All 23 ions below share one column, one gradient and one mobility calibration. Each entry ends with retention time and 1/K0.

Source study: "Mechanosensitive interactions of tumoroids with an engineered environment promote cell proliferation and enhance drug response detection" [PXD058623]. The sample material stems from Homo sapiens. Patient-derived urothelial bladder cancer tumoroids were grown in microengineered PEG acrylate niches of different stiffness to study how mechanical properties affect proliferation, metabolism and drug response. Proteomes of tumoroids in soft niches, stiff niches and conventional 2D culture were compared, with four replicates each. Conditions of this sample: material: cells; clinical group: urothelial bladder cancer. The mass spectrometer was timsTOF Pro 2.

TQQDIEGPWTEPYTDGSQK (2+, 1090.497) RT 26.9 min; 1/K0 = 1.159
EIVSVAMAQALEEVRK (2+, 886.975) RT 34.5 min; 1/K0 = 1.151
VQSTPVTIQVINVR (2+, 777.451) RT 30.1 min; 1/K0 = 1.018
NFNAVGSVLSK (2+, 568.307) RT 25.4 min; 1/K0 = 0.845
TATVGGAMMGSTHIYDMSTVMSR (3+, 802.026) RT 31.1 min; 1/K0 = 1.029
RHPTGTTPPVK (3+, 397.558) RT 5.9 min; 1/K0 = 0.773
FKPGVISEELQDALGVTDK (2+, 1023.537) RT 36.0 min; 1/K0 = 1.171
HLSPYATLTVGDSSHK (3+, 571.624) RT 16.8 min; 1/K0 = 0.863
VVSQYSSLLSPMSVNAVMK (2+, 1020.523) RT 36.4 min; 1/K0 = 1.160
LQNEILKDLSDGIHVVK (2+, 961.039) RT 33.0 min; 1/K0 = 1.221
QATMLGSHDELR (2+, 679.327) RT 14.0 min; 1/K0 = 0.953
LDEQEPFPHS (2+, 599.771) RT 18.1 min; 1/K0 = 0.857
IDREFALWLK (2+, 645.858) RT 32.7 min; 1/K0 = 0.940
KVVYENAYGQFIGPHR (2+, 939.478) RT 21.0 min; 1/K0 = 1.117
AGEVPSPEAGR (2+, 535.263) RT 10.1 min; 1/K0 = 0.797
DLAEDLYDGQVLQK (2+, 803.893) RT 32.6 min; 1/K0 = 1.024
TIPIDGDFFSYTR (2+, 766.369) RT 35.7 min; 1/K0 = 0.993
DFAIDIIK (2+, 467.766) RT 34.3 min; 1/K0 = 0.789
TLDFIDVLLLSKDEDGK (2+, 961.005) RT 41.6 min; 1/K0 = 1.179
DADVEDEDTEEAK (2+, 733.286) RT 8.5 min; 1/K0 = 0.936
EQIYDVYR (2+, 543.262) RT 20.0 min; 1/K0 = 0.849
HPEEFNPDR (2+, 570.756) RT 8.7 min; 1/K0 = 0.817
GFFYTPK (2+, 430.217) RT 24.8 min; 1/K0 = 0.765